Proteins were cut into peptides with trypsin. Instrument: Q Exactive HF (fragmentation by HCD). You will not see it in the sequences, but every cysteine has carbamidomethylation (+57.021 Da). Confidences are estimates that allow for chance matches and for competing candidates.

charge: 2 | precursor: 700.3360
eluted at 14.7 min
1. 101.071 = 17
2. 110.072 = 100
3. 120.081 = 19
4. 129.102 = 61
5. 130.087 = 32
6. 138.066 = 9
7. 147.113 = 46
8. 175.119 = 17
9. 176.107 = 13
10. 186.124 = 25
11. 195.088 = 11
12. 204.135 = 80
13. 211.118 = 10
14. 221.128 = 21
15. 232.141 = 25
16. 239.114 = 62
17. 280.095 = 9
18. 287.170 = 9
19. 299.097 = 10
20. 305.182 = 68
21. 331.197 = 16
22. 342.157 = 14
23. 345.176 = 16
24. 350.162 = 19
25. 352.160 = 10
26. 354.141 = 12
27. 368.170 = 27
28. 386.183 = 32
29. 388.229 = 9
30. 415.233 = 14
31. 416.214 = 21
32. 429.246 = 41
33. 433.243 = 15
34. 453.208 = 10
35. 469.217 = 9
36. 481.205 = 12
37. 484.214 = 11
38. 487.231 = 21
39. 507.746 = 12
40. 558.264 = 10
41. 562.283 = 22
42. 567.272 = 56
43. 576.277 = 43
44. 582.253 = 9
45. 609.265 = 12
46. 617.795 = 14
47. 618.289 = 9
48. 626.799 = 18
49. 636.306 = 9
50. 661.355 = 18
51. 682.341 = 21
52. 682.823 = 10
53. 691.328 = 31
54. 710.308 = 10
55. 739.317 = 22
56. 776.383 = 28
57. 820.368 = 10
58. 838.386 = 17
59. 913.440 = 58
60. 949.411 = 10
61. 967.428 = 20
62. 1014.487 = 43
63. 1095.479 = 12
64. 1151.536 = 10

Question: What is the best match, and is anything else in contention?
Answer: FTHTHDVEQTGK
Match probability: 99%
Could also be: none close

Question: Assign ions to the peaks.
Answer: y(1)+ 147.113 | y(2)+ 204.135 | y(3)+ 305.182 | y(4)+ 433.243 | y(5)+ 562.283 | y(6)+ 661.355 | y(7)+ 776.383 | y(8)+ 913.440 | y(9)+ 1014.487 | y(9)++ 507.746 | y(10)+ 1151.536 | y(10)++ 576.277 | y(11)++ 626.799 | b(3)+ 386.183 | b(4)+ 487.231 | b(6)+ 739.317 | b(7)+ 838.386 | b(8)+ 967.428 | b(8)++ 484.214 | b(9)+ 1095.479 | y(1)-H2O+ 129.102 | y(1)-NH3+ 130.087 | y(2)-H2O+ 186.124 | y(3)-H2O+ 287.170 | y(4)-H2O+ 415.233 | y(4)-NH3+ 416.214 | y(10)-H2O++ 567.272 | y(11)-H2O++ 617.795 | y(11)-NH3++ 618.289 | b(3)-H2O+ 368.170 | b(4)-H2O+ 469.217 | b(7)-H2O+ 820.368 | b(8)-H2O+ 949.411 | a(2)+ 221.128 | precursor-H2O++ 691.328 | int. TH-CO 211.118 | int. TH 239.114 | int. HDV 352.160 | int. THD 354.141 | int. THDV 453.208 | int. HDVE 481.205 | imm(Q) 101.071 | imm(H) 110.072 | imm(F) 120.081

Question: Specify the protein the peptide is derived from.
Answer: Laminin-like protein epi-1 (epi-1, Q21313, Caenorhabditis elegans), residues 932 to 943.

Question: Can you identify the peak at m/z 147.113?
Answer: m/z 147.113, ion y(1)+, the last residue (K), charge 1+.